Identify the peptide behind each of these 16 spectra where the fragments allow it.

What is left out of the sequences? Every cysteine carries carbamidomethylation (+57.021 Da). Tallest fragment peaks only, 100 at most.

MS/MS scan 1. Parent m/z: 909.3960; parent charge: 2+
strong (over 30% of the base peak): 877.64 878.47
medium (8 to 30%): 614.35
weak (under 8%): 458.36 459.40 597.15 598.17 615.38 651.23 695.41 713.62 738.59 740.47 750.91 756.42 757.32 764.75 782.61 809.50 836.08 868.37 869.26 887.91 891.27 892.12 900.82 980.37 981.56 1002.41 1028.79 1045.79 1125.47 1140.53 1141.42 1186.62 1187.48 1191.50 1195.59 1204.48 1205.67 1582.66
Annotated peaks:
614.35	y5
756.42	b9
1204.48	b13
597.15	y5-NH3
1186.62	b13-H2O
598.17	y5-NH3 13C
615.38	y5 13C
757.32	b9 13C
1205.67	b13 13C
Call: (+26)-GGSNGGSNVGM(ox)EDGERPR
Chance of being right: 0.35
Also possible: something unlisted (confidence 0.65)

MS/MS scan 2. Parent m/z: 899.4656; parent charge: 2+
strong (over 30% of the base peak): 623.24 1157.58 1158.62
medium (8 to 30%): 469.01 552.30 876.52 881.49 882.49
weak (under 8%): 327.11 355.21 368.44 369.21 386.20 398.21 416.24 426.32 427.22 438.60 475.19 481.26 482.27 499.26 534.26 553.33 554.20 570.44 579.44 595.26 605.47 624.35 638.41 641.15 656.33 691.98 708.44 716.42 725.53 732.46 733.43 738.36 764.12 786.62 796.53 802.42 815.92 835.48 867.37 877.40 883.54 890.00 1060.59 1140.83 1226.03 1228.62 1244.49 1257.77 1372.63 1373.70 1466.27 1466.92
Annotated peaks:
426.32	y4
876.52	y9
1060.59	y11
1157.58	y12
579.44	y12(2+)
1228.62	y13
327.11	b4
398.21	b5
469.01	b6
641.15	b8
835.48	b10
1372.63	b16
656.33	y14-H2O(2+)
552.30	b7-H2O
623.24	b8-H2O
553.33	b7-H2O 13C
624.35	b8-H2O 13C
877.40	y9 13C
1158.62	y12 13C
1373.70	b16 13C
Call: (ac)-AAAAAATAPPSPGPAQPGPR
Chance of being right: 0.85
Also possible: something unlisted (confidence 0.15)
Molecular formula: C78H124N24O25
Precursor mass error: -0.2 ppm
Cleavages seen: 9 of 19
Order not fixed by the main ion series: A1-A4, P12-Q16, P17-R20

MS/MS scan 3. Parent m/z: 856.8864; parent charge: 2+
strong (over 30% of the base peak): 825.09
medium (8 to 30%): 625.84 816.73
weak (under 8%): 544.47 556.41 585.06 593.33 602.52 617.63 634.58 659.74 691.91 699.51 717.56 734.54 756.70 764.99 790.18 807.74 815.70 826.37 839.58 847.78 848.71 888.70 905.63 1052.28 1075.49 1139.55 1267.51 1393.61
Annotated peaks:
544.47	y4
734.54	y5
905.63	y7
1139.55	y9
634.58	y10(2+)
691.91	y11(2+)
717.56	y5-NH3
790.18	b7-H2O
Call: SNEDQSM(ox)GNW(kyn)QIKR
Chance of being right: 0.90
Molecular formula: C68H109N23O27S
Precursor mass error: -0.1 ppm
Cleavages seen: 6 of 13
Order not fixed by the main ion series: S1-E3, S6-M7, G8-N9, Q11-R14

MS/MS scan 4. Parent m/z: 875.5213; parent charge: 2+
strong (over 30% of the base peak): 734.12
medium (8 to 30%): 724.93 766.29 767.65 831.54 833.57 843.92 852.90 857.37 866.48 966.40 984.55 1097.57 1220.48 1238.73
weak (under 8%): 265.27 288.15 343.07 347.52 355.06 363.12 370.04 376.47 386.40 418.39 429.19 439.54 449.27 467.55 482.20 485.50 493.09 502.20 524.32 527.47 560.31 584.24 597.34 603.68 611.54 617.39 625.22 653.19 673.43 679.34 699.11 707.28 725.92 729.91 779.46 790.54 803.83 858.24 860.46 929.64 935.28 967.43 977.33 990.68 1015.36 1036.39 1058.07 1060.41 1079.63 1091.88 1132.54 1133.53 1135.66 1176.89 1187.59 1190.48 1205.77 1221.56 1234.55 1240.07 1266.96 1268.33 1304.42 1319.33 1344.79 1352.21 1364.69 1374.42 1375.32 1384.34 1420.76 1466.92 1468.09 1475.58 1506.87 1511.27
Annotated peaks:
560.31	y5
673.43	y6
984.55	y9
1097.57	y10
1466.92	y13
734.12	y13(2+)
790.54	y14(2+)
524.32	b5
766.29	b7
1190.48	b11
966.40	y9-H2O
1079.63	y10-H2O
724.93	y13-H2O(2+)
Call: GLLPE(me)ELTPLILATQK
Chance of being right: 0.70
Also possible: GLLPEE(me)LTPLILATQK (confidence 0.15)

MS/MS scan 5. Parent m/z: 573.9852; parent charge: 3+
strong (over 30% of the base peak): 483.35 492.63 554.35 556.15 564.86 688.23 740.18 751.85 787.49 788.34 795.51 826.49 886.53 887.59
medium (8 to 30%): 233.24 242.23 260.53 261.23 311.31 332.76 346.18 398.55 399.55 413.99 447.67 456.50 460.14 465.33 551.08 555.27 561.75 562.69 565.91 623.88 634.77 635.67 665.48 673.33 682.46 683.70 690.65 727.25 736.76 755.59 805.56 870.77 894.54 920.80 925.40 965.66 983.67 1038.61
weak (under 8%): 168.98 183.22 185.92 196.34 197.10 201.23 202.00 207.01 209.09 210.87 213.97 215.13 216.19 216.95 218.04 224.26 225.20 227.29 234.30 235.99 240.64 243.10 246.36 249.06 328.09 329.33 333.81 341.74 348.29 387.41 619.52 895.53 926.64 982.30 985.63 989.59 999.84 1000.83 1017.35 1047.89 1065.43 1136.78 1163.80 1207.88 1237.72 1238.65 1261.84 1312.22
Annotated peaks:
346.18	y3
483.35	y4
554.35	y5
682.46	y6
341.74	y6(2+)
795.51	y7
398.55	y7(2+)
894.54	y8
447.67	y8(2+)
965.66	y9
690.65	y13(2+)
740.18	y14(2+)
242.23	b2
755.59	b7
826.49	b8
413.99	b8(2+)
1038.61	b10
1237.72	b12
619.52	b12(2+)
688.23	b13(2+)
751.85	b14(2+)
787.49	b15(2+)
201.23	y2-NH3
465.33	y4-H2O
665.48	y6-NH3
623.88	y12-H2O(2+)
224.26	b2-H2O
895.53	y8 13C
Call: (+26)-SKVDEAVAVLQAHQAK
Chance of being right: 0.85
Also possible: something unlisted (confidence 0.15)
Precursor mass error: +1.3 ppm
Cleavages seen: 11 of 15
Order not fixed by the main ion series: S1-K2, D4-V7

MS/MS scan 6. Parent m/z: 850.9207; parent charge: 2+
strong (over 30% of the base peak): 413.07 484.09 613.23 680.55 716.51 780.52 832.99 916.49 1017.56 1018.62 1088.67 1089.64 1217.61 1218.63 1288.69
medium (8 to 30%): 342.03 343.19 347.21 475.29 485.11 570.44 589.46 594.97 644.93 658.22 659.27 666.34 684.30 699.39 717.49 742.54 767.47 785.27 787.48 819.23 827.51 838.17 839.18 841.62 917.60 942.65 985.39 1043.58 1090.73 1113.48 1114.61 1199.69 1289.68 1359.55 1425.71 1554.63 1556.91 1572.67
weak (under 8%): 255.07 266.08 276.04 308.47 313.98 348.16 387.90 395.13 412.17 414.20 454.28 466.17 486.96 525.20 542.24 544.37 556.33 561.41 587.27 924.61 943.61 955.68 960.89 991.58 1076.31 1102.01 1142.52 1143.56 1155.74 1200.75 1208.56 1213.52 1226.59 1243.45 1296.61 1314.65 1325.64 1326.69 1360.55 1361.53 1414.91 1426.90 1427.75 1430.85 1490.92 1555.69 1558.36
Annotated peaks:
276.04	y2
347.21	y3
475.29	y4
716.51	y7
916.49	y9
1017.56	y10
1088.67	y11
1217.61	y12
1288.69	y13
644.93	y13(2+)
1359.55	y14
680.55	y14(2+)
780.52	y16(2+)
342.03	b3
413.07	b4
484.09	b5
613.23	b6
684.30	b7
785.27	b8
985.39	b10
1113.48	b12
1226.59	b13
1425.71	b15
1554.63	b16
570.44	y5-H2O
699.39	y7-NH3
827.51	y8-H2O
1199.69	y12-H2O
395.13	b4-H2O
466.17	b5-H2O
666.34	b7-H2O
1208.56	b13-H2O
414.20	b4 13C
485.11	b5 13C
717.49	y7 13C
917.60	y9 13C
1018.62	y10 13C
1089.64	y11 13C
1200.75	y12-H2O 13C
1218.63	y12 13C
1289.68	y13 13C
1360.55	y14 13C
1426.90	b15 13C
1555.69	b16 13C
Call: (+26)-DAEAAEATAEGALKAEK
Chance of being right: 0.90
Precursor mass error: +0.2 ppm
Cleavages seen: 13 of 16
Order not fixed by the main ion series: A2-E3, A9-E10, G11-A12

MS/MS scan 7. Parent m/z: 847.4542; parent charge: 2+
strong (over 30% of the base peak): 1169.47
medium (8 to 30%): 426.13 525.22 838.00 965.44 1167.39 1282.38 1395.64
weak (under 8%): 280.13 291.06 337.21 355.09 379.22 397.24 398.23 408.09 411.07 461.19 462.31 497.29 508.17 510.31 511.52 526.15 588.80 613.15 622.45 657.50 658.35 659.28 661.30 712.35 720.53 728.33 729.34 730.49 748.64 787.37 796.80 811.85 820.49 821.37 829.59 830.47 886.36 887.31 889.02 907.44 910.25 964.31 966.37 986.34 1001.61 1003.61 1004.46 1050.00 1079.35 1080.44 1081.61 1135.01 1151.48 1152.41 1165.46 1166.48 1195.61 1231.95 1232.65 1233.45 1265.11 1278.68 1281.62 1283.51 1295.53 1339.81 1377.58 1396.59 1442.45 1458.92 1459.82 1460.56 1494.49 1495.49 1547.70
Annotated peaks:
787.37	y7
1001.61	y9
1169.47	y11
355.09	b3
426.13	b4
525.22	b5
907.44	b9
1547.70	b15
337.21	b3-H2O
408.09	b4-H2O
508.17	b5-NH3
497.29	a5
838.00	parent-H2O(2+)
526.15	b5 13C
Call: (+26)-EAQAVPATLPELEATK
Chance of being right: 0.85
Also possible: something unlisted (confidence 0.15)
Precursor mass error: +0.3 ppm
Cleavages seen: 6 of 15
Order not fixed by the main ion series: E1-Q3, P6-A7, T8-L9, P10-T15

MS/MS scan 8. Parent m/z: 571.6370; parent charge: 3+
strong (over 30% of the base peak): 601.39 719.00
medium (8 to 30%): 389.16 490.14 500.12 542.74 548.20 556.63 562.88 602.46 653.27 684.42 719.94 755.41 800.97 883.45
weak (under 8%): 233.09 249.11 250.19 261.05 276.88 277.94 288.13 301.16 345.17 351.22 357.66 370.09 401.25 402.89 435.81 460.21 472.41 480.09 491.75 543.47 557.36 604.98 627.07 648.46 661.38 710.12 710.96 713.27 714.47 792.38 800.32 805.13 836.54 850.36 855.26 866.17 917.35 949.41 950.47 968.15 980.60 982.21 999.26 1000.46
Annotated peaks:
288.13	y2
401.25	y3
601.39	y5
714.47	y6
357.66	y6(2+)
604.98	y10(2+)
661.38	y11(2+)
719.00	y12(2+)
800.32	y13(2+)
999.26	b8
500.12	b8(2+)
556.63	b9(2+)
713.27	b12(2+)
249.11	a2
602.46	y5 13C
Call: LYDLNHNEIGE(me)LIR
Chance of being right: 0.90
Molecular formula: C76H121N21O24
Precursor mass error: -0.1 ppm
Cleavages seen: 8 of 13
Order not fixed by the main ion series: N5-E8, G10-E11, I13-R14

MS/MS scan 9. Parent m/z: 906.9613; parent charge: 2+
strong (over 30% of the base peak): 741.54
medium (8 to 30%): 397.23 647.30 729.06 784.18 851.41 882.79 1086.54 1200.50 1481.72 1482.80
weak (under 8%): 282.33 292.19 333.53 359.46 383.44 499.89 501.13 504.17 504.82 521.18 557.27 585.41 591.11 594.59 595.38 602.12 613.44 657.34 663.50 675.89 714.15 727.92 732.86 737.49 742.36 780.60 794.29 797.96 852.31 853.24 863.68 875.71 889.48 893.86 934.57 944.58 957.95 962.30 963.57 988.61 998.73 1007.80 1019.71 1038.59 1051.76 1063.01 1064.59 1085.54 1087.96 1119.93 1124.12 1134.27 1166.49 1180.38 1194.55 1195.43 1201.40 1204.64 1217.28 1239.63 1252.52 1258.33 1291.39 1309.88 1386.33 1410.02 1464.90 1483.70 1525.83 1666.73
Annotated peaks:
504.17	y4
647.30	y5
794.29	y6
851.41	y7
1085.54	y9
1200.50	y10
657.34	y11(2+)
1481.72	y13
741.54	y13(2+)
797.96	y14(2+)
613.44	b6
1166.49	b11
1525.83	b14
944.58	b9-H2O
934.57	a9
852.31	y7 13C
1201.40	y10 13C
1482.80	y13 13C
Call: AFIPAIDSFGFE(me)TDLR
Chance of being right: 0.90
Molecular formula: C85H125N19O25
Precursor mass error: -0.7 ppm
Cleavages seen: 10 of 15
Order not fixed by the main ion series: A1-F2, P4-A5, S8-F9, T13-D14, L15-R16

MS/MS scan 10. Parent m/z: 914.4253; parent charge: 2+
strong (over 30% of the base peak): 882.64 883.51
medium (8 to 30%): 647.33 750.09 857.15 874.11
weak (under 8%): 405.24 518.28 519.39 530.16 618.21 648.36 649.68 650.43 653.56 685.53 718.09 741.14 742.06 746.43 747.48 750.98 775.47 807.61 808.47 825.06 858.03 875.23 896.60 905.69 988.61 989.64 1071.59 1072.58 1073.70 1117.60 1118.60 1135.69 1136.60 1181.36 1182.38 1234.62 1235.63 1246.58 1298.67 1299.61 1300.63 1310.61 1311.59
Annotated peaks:
405.24	y3
518.28	y4
647.33	y5
746.43	y6
988.61	y8
1135.69	y9
1298.67	y10
685.53	y11(2+)
750.09	y12(2+)
807.61	y13(2+)
857.15	y14(2+)
1310.61	b11
1117.60	y9-H2O
519.39	y4 13C
648.36	y5 13C
747.48	y6 13C
989.64	y8 13C
1136.60	y9 13C
1299.61	y10 13C
1311.59	b11 13C
Call: DVDEAYM(ox)NKVELE(me)SR
Chance of being right: 0.85
Also possible: something unlisted (confidence 0.15)
Molecular formula: C76H122N20O30S
Precursor mass error: +0.2 ppm
Cleavages seen: 11 of 14
Order not fixed by the main ion series: N8-K9, E13-R15

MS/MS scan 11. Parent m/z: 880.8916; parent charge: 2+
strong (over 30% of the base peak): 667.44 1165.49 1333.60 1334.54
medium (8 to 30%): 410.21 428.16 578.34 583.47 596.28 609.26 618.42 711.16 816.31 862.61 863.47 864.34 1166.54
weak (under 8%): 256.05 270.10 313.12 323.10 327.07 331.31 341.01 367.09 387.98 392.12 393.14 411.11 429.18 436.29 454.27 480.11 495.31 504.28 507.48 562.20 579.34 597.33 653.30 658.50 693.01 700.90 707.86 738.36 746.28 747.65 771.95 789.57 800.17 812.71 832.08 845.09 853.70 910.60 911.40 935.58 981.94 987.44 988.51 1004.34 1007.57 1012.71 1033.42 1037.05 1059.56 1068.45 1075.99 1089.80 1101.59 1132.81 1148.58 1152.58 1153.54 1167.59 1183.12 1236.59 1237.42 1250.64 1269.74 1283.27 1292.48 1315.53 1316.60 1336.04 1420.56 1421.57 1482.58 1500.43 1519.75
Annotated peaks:
609.26	y5
738.36	y6
1165.49	y11
583.47	y11(2+)
1236.59	y12
1333.60	y13
667.44	y13(2+)
1420.56	y14
711.16	y14(2+)
270.10	b2
341.01	b3
428.16	b4
596.28	b6
1152.58	b12
392.12	y3-NH3
1148.58	y11-NH3
1315.53	y13-H2O
1316.60	y13-NH3
323.10	b3-H2O
410.21	b4-H2O
578.34	b6-H2O
313.12	a3
429.18	b4 13C
597.33	b6 13C
1153.54	b12 13C
1166.54	y11 13C
1334.54	y13 13C
1421.57	y14 13C
Call: (+26)-ENASPAPGTTAEEAM(ox)SR
Chance of being right: 0.75
Also possible: something unlisted (confidence 0.25)

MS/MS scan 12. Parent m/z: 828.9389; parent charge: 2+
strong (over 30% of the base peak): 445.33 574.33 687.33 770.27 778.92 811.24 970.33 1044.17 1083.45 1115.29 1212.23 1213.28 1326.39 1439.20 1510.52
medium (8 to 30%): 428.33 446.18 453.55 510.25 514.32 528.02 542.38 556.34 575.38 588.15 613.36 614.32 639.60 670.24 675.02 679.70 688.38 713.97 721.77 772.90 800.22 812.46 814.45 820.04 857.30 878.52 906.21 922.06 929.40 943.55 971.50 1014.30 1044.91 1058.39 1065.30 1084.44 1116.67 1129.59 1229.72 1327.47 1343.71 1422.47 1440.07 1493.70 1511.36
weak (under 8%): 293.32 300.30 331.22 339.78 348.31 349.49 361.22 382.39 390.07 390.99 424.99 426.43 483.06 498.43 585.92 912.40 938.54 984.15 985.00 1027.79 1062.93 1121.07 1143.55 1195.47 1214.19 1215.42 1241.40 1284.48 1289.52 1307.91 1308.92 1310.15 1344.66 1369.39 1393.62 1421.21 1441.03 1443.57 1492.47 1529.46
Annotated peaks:
331.22	y3
445.33	y4
574.33	y5
687.33	y6
800.22	y7
929.40	y8
1044.17	y9
1115.29	y10
1343.71	y12
721.77	y13(2+)
542.38	b5
613.36	b6
857.30	b8
970.33	b9
1083.45	b10
1212.23	b11
1326.39	b12
1510.52	b14
670.24	y6-NH3
912.40	y8-NH3
424.99	b4-H2O
1065.30	b10-H2O
1422.47	b13-NH3
1493.70	b14-NH3
820.04	parent-H2O(2+)
446.18	y4 13C
575.38	y5 13C
614.32	b6 13C
688.38	y6 13C
971.50	b9 13C
1084.44	b10 13C
1213.28	b11 13C
1327.47	b12 13C
1344.66	y12 13C
1511.36	b14 13C
Call: AE(me)VEVADELLENLAK
Chance of being right: 0.75
Also possible: AEVE(me)VADELLENLAK (confidence 0.10); something unlisted (confidence 0.15)

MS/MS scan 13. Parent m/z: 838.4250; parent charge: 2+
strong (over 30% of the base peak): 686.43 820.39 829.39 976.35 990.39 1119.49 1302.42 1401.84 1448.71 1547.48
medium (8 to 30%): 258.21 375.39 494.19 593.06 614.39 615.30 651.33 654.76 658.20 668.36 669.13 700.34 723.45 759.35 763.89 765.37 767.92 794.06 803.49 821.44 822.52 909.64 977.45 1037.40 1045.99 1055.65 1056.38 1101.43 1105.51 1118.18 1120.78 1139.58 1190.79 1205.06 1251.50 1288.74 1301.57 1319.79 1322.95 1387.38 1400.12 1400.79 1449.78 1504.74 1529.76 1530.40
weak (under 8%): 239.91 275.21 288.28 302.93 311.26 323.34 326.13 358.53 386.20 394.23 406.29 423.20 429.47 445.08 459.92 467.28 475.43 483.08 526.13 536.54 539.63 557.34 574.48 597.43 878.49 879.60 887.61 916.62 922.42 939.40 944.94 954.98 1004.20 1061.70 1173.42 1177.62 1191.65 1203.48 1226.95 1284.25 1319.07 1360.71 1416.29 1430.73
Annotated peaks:
375.39	y3
990.39	y8
1119.49	y9
1190.79	y10
1319.79	y11
1448.71	y12
1547.48	y13
557.34	b5
686.43	b6
1055.65	b9
1301.57	b11
1400.79	b12
1529.76	b13
258.21	y2-H2O
1430.73	y12-H2O
668.36	b6-H2O
1037.40	b9-H2O
658.20	a6
651.33	b11(2+) or y11-H2O(2+)
829.39	parent-H2O(2+)
1191.65	y10 13C
1449.78	y12 13C
Call: KVEEAEPE(me)EFVVEK
Chance of being right: 0.50
Also possible: KVEEAEPEE(me)FVVEK (confidence 0.35); something unlisted (confidence 0.15)

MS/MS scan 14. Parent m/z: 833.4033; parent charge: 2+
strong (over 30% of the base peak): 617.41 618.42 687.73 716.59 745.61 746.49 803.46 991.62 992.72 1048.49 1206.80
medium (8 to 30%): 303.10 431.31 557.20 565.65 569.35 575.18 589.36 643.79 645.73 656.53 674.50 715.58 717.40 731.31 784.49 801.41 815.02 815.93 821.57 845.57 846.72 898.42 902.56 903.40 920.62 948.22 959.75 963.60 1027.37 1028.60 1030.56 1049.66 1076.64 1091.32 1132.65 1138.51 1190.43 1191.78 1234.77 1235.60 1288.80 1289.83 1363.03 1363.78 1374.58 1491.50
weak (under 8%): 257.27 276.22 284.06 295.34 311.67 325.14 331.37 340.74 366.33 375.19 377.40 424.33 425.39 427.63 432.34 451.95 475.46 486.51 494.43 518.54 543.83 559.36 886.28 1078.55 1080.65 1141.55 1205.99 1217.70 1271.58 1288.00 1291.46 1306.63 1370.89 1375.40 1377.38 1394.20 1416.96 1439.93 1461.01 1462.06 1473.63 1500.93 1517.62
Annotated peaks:
618.42	y4
845.57	y6
992.72	y7
1206.80	y9
674.50	b7
821.57	b8
920.62	b9
1234.77	b11
1363.78	b12
656.53	b7-H2O
803.46	b8-H2O
902.56	b9-H2O
1030.56	b10-H2O
1217.70	b11-NH3
846.72	y6 13C
903.40	b9-H2O 13C
1235.60	b11 13C
Call: GFSPADVFVQWQ(deam)QR
Chance of being right: 0.75
Also possible: GFSPADVFVQWQQ(deam)R (confidence 0.10); GFSPADVFVQ(deam)WQQR (confidence 0.10)

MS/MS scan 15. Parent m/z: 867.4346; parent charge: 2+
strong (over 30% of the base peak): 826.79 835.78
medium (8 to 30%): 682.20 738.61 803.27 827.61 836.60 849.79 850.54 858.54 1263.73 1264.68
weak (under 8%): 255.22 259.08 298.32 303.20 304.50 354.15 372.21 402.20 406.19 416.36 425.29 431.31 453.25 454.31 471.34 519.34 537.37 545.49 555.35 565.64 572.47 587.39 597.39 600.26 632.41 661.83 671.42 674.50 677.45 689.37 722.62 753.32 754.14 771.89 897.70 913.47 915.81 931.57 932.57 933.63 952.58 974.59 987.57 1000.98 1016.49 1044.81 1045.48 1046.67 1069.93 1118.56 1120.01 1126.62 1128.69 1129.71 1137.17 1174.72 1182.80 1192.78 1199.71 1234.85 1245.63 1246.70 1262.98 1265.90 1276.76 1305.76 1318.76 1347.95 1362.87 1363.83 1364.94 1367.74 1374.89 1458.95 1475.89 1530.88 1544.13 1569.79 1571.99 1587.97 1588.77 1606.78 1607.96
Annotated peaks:
303.20	y2
416.36	y3
545.49	y4
674.50	y5
932.57	y7
1192.78	y9
1263.73	y10
632.41	y10(2+)
1362.87	y11
682.20	y11(2+)
738.61	y12(2+)
803.27	y13(2+)
259.08	b2
372.21	b3
471.34	b4
689.37	b6
931.57	b8
1318.76	b11
1174.72	y9-H2O
1245.63	y10-H2O
354.15	b3-H2O
453.25	b4-H2O
671.42	b6-H2O
1569.79	b13-H2O
858.54	parent-H2O(2+)
933.63	y7 13C
1264.68	y10 13C
Call: (ac)-SELVAM(ox)LEEEELRK
Chance of being right: 0.75
Also possible: something unlisted (confidence 0.25)

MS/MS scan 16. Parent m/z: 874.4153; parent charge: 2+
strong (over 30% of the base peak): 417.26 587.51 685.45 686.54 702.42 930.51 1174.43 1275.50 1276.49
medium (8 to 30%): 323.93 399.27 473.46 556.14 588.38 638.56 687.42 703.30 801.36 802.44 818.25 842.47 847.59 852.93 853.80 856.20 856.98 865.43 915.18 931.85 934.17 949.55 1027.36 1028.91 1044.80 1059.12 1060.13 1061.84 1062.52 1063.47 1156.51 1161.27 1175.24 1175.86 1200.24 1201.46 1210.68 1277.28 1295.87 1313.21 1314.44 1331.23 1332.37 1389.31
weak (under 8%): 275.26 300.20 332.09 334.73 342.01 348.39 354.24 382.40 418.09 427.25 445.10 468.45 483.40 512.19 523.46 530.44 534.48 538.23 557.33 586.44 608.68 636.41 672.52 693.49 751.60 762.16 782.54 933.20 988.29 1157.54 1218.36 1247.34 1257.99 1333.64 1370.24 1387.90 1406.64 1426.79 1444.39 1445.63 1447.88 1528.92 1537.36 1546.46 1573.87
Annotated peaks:
417.26	y3
702.42	y6
930.51	y8
1174.43	y10
1275.50	y11
638.56	y11(2+)
818.25	b7
933.20	b8
1161.27	b10
1218.36	b11
1444.39	b13
1573.87	b14
512.19	y4-H2O
1156.51	y10-H2O
342.01	b3-H2O
556.14	b5-H2O
915.18	b8-H2O
332.09	a3
445.10	a4
399.27	y7-H2O(2+) or y3-H2O
587.51	y5 or y10(2+)
865.43	parent-H2O(2+)
418.09	y3 13C
557.33	b5-H2O 13C
703.30	y6 13C
1175.24	y10 13C
1276.49	y11 13C
Call: E(me)SEITDEDIDGILER
Chance of being right: 0.55
Also possible: ESE(me)ITDEDIDGILER (confidence 0.35)

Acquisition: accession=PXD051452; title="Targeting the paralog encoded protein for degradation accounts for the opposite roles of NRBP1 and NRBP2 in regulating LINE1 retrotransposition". Species of origin: Homo sapiens. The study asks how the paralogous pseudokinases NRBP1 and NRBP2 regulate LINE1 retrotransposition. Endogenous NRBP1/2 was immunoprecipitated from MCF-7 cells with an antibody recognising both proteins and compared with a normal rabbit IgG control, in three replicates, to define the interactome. Proteolysis was carried out with trypsin. Fragment masses are of low resolution, good to about 0.5 m/z.